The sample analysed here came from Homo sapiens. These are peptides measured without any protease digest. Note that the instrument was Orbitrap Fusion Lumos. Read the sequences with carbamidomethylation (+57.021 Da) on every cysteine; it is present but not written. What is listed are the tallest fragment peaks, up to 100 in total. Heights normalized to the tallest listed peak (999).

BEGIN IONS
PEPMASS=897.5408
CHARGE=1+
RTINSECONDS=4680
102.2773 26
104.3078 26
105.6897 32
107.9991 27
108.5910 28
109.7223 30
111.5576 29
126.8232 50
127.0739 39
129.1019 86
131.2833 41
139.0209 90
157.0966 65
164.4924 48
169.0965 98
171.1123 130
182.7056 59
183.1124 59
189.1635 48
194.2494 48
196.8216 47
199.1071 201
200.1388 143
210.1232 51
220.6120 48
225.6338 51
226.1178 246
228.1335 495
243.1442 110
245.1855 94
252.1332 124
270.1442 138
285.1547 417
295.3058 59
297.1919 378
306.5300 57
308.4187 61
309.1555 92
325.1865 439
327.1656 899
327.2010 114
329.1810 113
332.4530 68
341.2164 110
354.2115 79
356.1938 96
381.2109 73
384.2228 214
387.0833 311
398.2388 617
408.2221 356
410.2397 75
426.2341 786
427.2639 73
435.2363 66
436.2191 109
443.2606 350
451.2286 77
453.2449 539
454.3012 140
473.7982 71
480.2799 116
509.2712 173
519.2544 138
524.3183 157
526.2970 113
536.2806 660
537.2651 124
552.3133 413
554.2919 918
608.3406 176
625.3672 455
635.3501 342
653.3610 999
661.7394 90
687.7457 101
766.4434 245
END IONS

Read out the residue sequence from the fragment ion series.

The precursor, m/z 897.5408 with charge state 1+, has neutral mass 896.534 Da.

The b series goes from the N-terminus, and its starting value is a proton (1.007):
b2 199.1071: +198.0998 = a gap (could be P + T, in either order)
b3 270.1442: +71.0371 = A
b4 327.1656: +57.0214 = G
b5 426.2341: +99.0685 = V
b6 554.2919: +128.0578 = Q
b7 653.3610: +99.0691 = V
b8 766.4434: +113.0824 = L/I
From the final b ion to the whole peptide (MH+ minus water): 113.09 = L/I

Reading, N- to C-terminus: <198.0998>AGVQVLL (unresolved stretches are given as masses). Leu and Ile weigh the same, so both are written L.

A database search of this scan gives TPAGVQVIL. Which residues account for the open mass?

198.0998: TP, 198.100 by calculation
The whole peptide comes to 896.533 Da, against 896.534 measured.

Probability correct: 0.99
Identified fragments: {"129.10": "int. GV-CO", "157.10": "int. GV", "169.10": "int. PA", "171.11": "a2+", "199.11": "b2+", "200.14": "int. VQ-CO", "226.12": "int. PAG", "228.13": "int. VQ", "245.19": "y2+", "270.14": "b3+", "285.15": "int. GVQ", "309.16": "b4-H2O+", "325.19": "int. PAGV", "327.17": "b4+", "327.20": "int. VQV", "341.22": "int. QVI", "356.19": "int. AGVQ", "384.22": "int. GVQV", "398.24": "a5+", "408.22": "b5-H2O+", "426.23": "b5+", "453.24": "int. PAGVQ", "454.30": "y4-H2O+", "526.30": "a6+", "536.28": "b6-H2O+", "537.27": "b6-NH3+", "552.31": "int. PAGVQV", "554.29": "b6+", "625.37": "a7+", "635.35": "b7-H2O+", "653.36": "b7+", "766.44": "b8+"}